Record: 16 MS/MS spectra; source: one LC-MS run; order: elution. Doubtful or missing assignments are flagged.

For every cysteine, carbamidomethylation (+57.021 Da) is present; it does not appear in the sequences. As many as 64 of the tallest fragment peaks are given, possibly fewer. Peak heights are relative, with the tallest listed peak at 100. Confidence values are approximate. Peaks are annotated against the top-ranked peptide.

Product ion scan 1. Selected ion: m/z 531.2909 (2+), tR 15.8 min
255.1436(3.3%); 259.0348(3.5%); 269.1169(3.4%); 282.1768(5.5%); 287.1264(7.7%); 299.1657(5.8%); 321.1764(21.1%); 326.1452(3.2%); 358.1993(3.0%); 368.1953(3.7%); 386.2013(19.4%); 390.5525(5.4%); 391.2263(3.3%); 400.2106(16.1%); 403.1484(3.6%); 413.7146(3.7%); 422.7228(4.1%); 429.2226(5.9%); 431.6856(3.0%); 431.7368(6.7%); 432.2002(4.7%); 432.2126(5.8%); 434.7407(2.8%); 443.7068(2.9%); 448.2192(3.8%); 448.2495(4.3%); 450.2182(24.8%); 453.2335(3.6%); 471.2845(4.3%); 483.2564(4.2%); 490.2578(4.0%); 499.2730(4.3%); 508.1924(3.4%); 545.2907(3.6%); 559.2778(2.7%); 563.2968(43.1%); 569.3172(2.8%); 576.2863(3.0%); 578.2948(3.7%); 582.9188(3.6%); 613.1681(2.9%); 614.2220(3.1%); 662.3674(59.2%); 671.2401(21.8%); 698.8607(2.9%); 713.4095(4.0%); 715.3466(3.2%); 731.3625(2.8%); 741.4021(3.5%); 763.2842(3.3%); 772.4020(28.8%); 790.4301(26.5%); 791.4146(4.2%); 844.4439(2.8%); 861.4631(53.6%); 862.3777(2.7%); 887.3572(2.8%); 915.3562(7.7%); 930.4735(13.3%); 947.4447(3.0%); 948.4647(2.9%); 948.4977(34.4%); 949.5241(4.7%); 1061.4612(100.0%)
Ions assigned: y3 321.1764 | y4 450.2182 | y5 563.2968 | y6 662.3674 | y7 790.4301 | y8 861.4631 | y9 948.4977 | b7 741.4021 | y4-H2O 432.2126 | y5-H2O 545.2907 | y8-NH3 844.4439 | y8-NH3²⁺ 422.7228 | y9-H2O 930.4735 | int(SAQV) 386.2013
Best match: LSAQVIESSK (confidence 0.99)

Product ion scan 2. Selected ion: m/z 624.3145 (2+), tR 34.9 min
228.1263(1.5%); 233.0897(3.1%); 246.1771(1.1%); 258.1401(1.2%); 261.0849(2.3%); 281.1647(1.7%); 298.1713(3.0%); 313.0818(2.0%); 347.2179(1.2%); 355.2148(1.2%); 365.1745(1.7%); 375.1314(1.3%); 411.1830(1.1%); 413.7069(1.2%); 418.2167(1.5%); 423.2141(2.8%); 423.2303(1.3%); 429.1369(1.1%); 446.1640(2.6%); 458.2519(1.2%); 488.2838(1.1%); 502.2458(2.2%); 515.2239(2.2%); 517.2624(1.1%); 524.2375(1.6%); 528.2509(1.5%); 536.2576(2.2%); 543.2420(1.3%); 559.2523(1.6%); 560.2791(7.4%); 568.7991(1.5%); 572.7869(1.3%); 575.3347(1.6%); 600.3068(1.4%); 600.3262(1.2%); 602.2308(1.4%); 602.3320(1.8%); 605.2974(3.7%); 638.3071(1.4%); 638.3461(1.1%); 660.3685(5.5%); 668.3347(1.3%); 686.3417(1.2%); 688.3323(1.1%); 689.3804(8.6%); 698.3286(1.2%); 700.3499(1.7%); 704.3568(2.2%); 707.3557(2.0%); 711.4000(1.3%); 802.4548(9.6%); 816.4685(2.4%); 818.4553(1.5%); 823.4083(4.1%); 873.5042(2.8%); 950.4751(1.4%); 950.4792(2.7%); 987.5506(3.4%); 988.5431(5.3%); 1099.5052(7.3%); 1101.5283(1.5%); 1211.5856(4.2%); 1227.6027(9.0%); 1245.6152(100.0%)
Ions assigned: y2 246.1771 | y5 575.3347 | y6 689.3804 | y7 802.4548 | y8 873.5042 | y9 987.5506 | b3 375.1314 | b4 446.1640 | b5 559.2523 | b10 1101.5283 | b4-NH3 429.1369
Best match: MENALNLDTVK (confidence 0.90)

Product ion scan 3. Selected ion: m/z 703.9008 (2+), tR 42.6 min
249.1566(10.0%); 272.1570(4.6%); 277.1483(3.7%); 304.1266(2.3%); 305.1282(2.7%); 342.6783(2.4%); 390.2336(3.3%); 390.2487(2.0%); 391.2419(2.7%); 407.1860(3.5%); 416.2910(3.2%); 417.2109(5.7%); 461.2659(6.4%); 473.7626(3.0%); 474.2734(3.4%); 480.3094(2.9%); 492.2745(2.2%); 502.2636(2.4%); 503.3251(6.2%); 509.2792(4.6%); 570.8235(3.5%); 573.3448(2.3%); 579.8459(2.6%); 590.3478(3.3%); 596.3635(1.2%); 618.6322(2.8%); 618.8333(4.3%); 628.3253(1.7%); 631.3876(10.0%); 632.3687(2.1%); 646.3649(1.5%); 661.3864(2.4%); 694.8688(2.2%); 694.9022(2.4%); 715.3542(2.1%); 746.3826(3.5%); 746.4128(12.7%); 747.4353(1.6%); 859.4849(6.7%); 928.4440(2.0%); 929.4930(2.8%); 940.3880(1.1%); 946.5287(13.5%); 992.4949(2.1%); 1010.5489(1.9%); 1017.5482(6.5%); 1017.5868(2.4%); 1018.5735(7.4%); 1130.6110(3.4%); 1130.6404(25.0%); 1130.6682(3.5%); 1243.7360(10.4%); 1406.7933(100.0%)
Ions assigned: y3 416.2910 | y4 503.3251 | y5 631.3876 | y6 746.4128 | y7 859.4849 | y8 946.5287 | y8²⁺ 473.7626 | y9 1017.5868 | y9²⁺ 509.2792 | y10 1130.6404 | y11 1243.7360 | b2 277.1483 | b3 390.2336 | b4 461.2659 | b6 661.3864 | y8-NH3 929.4930 | a2 249.1566 | precursor-H2O²⁺ 694.9022 | precursor 1406.7933 | int(LAS) 272.1570
Best match: YLLASLDQSLKR (confidence 0.70) / YLIASLDQSLKR (confidence 0.30)

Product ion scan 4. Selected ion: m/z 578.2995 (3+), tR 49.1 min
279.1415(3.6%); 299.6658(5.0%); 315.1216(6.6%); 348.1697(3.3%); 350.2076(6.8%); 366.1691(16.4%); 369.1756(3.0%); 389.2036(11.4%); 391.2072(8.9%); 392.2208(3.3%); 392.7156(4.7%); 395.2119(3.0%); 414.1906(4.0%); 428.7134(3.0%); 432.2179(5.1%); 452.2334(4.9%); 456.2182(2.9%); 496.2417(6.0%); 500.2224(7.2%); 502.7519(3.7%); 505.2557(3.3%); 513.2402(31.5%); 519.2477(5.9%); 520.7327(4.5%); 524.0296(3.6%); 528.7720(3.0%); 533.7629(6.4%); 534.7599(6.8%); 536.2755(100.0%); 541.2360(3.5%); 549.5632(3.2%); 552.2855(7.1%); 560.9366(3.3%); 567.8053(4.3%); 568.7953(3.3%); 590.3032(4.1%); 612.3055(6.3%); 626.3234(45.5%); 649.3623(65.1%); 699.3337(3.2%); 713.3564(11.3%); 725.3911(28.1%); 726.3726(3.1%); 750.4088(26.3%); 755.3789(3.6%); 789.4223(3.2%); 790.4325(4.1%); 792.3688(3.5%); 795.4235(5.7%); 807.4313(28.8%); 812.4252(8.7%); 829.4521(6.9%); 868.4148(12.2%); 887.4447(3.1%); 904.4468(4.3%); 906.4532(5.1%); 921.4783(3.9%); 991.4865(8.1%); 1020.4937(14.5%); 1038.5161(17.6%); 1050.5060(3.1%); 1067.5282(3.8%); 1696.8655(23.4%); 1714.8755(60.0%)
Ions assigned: y4 536.2755 | y5 649.3623 | y6 750.4088 | y7 807.4313 | y8 921.4783 | b3 366.1691 | b4 513.2402 | b5 626.3234 | b6 725.3911 | b7 812.4252 | y4-NH3 519.2477 | y7-H2O 789.4223 | y7-H2O²⁺ 395.2119 | y8-NH3 904.4468 | y8-H2O²⁺ 452.2334 | y9-NH3 991.4865 | y9-NH3²⁺ 496.2417 | b3-H2O 348.1697 | b10-H2O²⁺ 533.7629 | b11-H2O²⁺ 590.3032
Best match: LDHFIVSNGTLFNQK (confidence 0.99)

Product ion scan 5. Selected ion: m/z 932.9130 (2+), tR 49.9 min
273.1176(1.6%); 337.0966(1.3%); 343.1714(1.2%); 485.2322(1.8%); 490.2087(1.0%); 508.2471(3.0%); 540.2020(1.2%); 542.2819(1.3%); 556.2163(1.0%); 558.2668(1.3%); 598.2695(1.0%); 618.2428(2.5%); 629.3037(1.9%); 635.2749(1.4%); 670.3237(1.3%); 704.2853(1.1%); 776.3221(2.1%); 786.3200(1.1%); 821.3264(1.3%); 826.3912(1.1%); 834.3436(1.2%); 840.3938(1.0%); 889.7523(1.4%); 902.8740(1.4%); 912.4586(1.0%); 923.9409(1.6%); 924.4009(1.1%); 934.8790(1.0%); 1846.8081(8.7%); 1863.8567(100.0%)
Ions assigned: y4 508.2471 | y8 912.4586 | b6 635.2749 | b6-NH3 618.2428 | b8-NH3 776.3221 | precursor-NH3²⁺ 924.4009
Best match: FTGNNTSACGFSIGFER (confidence 0.60)

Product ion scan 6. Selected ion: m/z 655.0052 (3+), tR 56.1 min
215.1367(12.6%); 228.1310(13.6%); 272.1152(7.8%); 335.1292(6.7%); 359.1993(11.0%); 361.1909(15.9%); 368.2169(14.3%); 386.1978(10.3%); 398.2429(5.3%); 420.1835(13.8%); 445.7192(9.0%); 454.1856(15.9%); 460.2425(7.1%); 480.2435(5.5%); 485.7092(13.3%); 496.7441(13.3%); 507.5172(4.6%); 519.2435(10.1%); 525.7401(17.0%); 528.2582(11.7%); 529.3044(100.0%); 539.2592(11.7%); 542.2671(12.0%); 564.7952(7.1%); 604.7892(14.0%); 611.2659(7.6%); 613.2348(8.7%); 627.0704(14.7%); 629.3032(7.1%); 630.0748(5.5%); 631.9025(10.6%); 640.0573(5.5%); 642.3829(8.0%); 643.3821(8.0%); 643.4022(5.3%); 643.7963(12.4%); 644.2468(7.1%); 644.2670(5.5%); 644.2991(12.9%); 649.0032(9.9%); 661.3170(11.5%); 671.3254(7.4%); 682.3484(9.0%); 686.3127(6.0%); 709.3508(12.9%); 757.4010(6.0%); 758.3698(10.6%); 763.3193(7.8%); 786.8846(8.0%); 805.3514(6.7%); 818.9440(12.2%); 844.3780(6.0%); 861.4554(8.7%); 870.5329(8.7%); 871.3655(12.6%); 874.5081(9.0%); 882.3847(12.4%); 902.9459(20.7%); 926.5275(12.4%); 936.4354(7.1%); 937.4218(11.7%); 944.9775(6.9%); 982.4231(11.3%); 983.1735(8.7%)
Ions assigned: y5 529.3044 | y6 642.3829 | y9 926.5275 | b9 936.4354 | b10²⁺ 519.2435 | b13²⁺ 661.3170 | y16-NH3²⁺ 818.9440 | b14-NH3²⁺ 709.3508 | precursor-H2O³⁺ 649.0032 | int(LTGN) 386.1978
Best match: DGHVETPSLTGNILPGVTR (confidence 0.90)

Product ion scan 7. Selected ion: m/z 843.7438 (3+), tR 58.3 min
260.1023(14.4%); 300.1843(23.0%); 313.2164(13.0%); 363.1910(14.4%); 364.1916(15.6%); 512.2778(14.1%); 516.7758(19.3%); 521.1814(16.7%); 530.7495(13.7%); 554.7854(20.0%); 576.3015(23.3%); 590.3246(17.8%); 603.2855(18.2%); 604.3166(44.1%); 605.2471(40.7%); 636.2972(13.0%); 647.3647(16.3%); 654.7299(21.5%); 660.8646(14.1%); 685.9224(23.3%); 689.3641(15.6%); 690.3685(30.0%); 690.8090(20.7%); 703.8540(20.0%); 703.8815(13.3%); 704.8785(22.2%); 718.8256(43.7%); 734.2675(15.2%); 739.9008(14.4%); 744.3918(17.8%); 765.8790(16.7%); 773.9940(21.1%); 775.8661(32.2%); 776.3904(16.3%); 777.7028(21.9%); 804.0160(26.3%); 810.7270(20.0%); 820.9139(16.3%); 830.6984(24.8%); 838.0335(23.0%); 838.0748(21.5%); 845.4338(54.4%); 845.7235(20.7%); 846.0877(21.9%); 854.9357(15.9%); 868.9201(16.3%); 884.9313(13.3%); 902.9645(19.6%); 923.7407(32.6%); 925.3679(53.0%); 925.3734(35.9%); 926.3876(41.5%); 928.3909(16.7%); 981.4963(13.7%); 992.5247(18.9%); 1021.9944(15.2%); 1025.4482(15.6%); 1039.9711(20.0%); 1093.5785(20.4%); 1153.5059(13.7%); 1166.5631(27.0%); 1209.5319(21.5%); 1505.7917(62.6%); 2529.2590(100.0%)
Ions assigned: y3 363.1910 | y5 636.2972 | y7 925.3734 | y11 1209.5319 | y14²⁺ 718.8256 | y22³⁺ 777.7028 | y23³⁺ 810.7270 | b10 1093.5785 | b12²⁺ 604.3166 | b13²⁺ 660.8646 | b14²⁺ 689.3641 | b16 1505.7917 | b7-H2O 776.3904 | b16-H2O²⁺ 744.3918 | precursor-NH3³⁺ 838.0748
Best match: VVTVEEHSVIGGLGGAVCECLSEK (confidence 0.90)

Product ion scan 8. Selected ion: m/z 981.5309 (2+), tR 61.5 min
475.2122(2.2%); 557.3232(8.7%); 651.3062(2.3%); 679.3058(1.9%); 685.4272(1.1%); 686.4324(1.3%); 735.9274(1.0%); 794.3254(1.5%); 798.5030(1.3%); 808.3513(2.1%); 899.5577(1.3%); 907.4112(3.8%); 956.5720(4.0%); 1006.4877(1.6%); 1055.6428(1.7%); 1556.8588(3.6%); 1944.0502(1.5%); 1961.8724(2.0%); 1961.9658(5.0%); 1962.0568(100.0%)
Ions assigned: y5 557.3232 | y6 685.4272 | y7 798.5030 | y8 899.5577 | y9 956.5720 | y10 1055.6428 | y14 1556.8588 | b5 679.3058 | b6 808.3513 | b7 907.4112 | b8 1006.4877 | b4-H2O 475.2122 | a5 651.3062 | precursor 1962.0568
Best match: LYESWEVVGTLKPEIAK (confidence 0.99)

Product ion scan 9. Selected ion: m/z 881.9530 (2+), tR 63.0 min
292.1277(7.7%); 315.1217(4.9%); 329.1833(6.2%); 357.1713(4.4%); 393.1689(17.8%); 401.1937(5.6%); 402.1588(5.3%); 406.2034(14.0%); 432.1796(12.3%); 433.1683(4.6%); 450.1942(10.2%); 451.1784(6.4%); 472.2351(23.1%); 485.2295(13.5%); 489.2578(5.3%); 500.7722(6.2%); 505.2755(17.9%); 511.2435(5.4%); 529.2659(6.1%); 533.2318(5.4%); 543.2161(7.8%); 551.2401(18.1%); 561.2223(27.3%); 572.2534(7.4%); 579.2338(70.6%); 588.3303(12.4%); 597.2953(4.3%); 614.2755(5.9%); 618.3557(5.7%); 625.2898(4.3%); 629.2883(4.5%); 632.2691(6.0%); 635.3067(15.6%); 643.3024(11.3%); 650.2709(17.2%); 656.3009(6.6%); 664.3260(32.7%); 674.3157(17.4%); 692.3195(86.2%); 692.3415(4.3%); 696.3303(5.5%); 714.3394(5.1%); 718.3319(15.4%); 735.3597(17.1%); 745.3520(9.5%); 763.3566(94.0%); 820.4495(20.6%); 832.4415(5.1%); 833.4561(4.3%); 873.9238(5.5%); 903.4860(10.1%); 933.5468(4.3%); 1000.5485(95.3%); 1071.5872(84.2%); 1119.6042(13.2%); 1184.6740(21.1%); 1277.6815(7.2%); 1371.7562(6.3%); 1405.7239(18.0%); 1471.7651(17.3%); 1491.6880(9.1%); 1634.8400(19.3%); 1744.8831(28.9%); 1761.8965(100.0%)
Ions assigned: y5 489.2578 | y6 588.3303 | y8 832.4415 | y9 903.4860 | y10 1000.5485 | y10²⁺ 500.7722 | y11 1071.5872 | y12 1184.6740 | y15 1471.7651 | y16 1634.8400 | b3 292.1277 | b4 393.1689 | b5 450.1942 | b6 579.2338 | b7 692.3195 | b8 763.3566 | y5-NH3 472.2351 | b5-H2O 432.1796 | b6-H2O 561.2223 | b7-H2O 674.3157 | b8-H2O 745.3520 | a6 551.2401 | a7 664.3260 | a8 735.3597 | int(YTGE) 451.1784
Best match: GAYTGEIAPAMLVDAGVK (confidence 0.99)
Looks chimeric with: GIDAQSAADITTIVMQK (2+, m/z 881.45): b4 357.1713 | b5 485.2295 | y4 505.2755 | y5 618.3557 | b7 643.3024 | b8 714.3394 | y7 820.4495 | y10 1119.6042 | y13 1405.7239

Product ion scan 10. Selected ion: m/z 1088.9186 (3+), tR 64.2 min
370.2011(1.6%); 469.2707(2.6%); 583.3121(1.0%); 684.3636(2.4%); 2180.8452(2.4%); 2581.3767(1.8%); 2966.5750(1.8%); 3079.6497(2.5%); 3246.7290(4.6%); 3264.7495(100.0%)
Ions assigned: y23 2581.3767 | y27 2966.5750 | y28 3079.6497 | b4 370.2011 | b5 469.2707 | b6 583.3121 | b7 684.3636 | precursor 3264.7495
Best match: GQLAVNTPVEIVGIRPTQQTTVTSIETFHK (confidence 0.60)

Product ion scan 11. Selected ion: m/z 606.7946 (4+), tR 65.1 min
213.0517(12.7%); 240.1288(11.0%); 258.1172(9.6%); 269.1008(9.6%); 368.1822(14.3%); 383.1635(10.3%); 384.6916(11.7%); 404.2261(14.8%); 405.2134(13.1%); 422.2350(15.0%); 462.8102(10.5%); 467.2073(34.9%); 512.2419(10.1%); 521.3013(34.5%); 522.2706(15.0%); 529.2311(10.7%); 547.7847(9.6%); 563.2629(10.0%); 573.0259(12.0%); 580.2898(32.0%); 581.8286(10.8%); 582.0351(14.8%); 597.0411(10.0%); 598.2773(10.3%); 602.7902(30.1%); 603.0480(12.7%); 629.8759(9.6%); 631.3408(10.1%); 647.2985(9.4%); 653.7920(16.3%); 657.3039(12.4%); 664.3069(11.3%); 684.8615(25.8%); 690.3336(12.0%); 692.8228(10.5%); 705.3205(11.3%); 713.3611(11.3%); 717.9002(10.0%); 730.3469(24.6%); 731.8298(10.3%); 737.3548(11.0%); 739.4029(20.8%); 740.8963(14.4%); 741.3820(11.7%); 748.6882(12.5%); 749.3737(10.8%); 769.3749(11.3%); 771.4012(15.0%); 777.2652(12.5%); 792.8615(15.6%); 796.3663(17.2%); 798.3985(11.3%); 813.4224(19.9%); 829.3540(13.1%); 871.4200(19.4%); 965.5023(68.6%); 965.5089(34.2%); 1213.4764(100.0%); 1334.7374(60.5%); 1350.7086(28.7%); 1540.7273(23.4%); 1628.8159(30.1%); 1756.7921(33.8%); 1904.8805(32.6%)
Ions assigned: y3 422.2350 | y4 521.3013 | y6 739.4029 | y8 965.5089 | y11²⁺ 684.8615 | y13 1628.8159 | b4 467.2073 | b5 580.2898 | b7 796.3663 | b12²⁺ 730.3469 | b15 1756.7921 | y3-H2O 404.2261 | y3-NH3 405.2134 | y9-H2O²⁺ 547.7847 | y11-H2O 1350.7086 | int(FVQF) 522.2706
Best match: TPMHISEMEQKFPEAFVQFK (confidence 0.90)

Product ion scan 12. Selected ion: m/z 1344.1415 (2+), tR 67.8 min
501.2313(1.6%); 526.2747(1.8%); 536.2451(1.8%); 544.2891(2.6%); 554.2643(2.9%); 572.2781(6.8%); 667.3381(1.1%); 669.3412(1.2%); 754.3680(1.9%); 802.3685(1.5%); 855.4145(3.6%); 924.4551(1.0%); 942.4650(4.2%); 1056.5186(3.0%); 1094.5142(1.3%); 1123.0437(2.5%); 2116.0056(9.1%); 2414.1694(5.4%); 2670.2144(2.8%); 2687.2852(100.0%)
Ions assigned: y6 667.3381 | y7 754.3680 | y8 855.4145 | y20 2116.0056 | y24 2414.1694 | b6 572.2781 | b7 669.3412 | b10 942.4650 | b11 1056.5186 | b6-H2O 554.2643 | b10-H2O 924.4551 | a6 544.2891 | precursor 2687.2852
Best match: SWGIGAPSSVNPGYCVSLTSSTGFQK (confidence 0.90)

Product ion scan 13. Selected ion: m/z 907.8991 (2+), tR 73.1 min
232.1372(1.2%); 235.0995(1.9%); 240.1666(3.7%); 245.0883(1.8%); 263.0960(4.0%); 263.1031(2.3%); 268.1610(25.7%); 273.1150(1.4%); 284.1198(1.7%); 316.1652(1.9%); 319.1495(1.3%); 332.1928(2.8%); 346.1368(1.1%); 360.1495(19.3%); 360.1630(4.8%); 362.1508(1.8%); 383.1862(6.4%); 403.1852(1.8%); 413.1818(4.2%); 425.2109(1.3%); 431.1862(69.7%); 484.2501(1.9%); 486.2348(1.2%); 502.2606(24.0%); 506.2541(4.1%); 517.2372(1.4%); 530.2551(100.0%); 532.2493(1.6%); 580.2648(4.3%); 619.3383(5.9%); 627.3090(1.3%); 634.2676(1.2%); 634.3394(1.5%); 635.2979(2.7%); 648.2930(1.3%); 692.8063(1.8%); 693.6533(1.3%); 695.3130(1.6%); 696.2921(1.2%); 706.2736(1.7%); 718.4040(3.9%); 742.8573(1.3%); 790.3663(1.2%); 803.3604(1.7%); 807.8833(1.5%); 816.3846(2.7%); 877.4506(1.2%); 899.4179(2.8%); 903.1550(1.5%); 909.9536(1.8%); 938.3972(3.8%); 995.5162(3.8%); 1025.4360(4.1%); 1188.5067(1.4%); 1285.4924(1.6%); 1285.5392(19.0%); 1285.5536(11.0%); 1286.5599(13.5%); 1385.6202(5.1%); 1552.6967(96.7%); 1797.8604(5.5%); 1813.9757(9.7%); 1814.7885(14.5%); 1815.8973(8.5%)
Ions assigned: y5 580.2648 | y6 695.3130 | y8 938.3972 | y9 1025.4360 | y10 1188.5067 | y11 1285.5536 | y12²⁺ 692.8063 | y14 1552.6967 | b2 263.1031 | b3 360.1495 | b4 431.1862 | b5 530.2551 | b6 627.3090 | b7 790.3663 | y11-H2O²⁺ 634.2676 | b2-H2O 245.0883 | b4-H2O 413.1818 | a5 502.2606 | precursor 1814.7885 | int(FPA) 316.1652 | int(PYSGWD) 706.2736 | y11 13C 1286.5599
Best match: DFPAVPYSGWDFNDGK (confidence 0.99)
Looks chimeric with: AIFTDSWNYVLNSASK (2+, m/z 908.44): b3 332.1928 | y5 506.2541 | y6 619.3383 | b6 635.2979 | y7 718.4040

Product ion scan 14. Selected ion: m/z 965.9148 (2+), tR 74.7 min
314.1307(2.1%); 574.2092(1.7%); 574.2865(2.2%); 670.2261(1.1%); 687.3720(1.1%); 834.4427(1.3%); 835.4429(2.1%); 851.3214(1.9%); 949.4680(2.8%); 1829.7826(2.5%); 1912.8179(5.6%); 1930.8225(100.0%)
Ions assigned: y5 574.2865 | y6 687.3720 | y7 834.4427 | y8 949.4680 | y15 1829.7826 | b3 314.1307 | b5 574.2092 | b7 851.3214 | precursor 1930.8225
Best match: TPDMENYMDFLNGEVR (confidence 0.90)

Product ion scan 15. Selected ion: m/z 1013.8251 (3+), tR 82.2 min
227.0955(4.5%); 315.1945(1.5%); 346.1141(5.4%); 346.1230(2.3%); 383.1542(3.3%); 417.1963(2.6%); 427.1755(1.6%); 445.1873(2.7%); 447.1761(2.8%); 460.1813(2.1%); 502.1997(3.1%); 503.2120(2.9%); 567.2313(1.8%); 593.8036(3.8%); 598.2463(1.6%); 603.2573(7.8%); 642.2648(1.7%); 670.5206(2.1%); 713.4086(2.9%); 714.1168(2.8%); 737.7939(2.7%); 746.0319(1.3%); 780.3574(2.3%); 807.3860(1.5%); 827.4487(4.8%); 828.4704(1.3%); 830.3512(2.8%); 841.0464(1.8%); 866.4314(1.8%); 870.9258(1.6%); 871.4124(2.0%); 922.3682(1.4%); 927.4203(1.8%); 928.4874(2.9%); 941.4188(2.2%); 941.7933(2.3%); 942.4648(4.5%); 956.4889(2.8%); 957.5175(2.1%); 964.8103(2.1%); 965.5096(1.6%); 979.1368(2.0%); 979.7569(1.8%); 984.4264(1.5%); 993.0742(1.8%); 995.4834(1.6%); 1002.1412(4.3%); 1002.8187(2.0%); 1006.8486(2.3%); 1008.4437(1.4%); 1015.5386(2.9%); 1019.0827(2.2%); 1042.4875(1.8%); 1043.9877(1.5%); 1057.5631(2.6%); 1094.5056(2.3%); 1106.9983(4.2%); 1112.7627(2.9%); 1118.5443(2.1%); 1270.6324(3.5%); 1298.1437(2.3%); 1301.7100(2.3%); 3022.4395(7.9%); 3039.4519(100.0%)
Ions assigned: y3 315.1945 | y7 713.4086 | y8 827.4487 | y9 956.4889 | y11²⁺ 593.8036 | y24²⁺ 1298.1437 | y26³⁺ 941.7933 | b3 346.1230 | b4 445.1873 | b5 502.1997 | b6 603.2573 | b9 922.3682 | b17²⁺ 927.4203 | b19²⁺ 1042.4875 | b20²⁺ 1106.9983 | b4-H2O 427.1755 | b7-H2O 642.2648 | b18-NH3²⁺ 984.4264 | a4 417.1963
Best match: ESEVGTGFDALNEKYVNMVENGILDPAK (confidence 0.90)

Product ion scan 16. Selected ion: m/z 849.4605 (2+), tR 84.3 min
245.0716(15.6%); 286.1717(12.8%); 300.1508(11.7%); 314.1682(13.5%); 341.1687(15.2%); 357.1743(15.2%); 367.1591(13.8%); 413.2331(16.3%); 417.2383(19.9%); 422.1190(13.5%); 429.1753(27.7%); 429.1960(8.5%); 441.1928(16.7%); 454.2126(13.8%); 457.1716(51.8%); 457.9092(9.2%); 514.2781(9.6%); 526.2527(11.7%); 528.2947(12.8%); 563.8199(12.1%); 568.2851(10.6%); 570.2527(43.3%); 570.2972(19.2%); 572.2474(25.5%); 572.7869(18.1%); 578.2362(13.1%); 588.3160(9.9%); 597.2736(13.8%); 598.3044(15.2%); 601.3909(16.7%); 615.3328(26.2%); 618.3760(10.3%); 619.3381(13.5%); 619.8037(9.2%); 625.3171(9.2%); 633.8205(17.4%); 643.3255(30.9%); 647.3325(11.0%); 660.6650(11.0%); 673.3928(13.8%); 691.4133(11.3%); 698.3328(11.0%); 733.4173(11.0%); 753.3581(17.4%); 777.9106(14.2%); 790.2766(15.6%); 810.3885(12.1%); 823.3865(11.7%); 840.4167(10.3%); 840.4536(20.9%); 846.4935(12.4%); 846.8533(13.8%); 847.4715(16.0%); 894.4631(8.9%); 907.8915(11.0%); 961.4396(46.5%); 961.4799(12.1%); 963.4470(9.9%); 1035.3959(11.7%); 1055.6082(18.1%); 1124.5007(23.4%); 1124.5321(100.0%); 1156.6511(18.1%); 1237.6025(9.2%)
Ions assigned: y5 601.3909 | y9 1055.6082 | y9²⁺ 528.2947 | y10 1156.6511 | b3 300.1508 | b4 429.1960 | b6 643.3255 | b6-H2O 625.3171 | a6 615.3328 | precursor-H2O²⁺ 840.4536
Best match: ALDELTPDEIIEIVK (confidence 0.90)

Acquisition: The protease here was trypsin.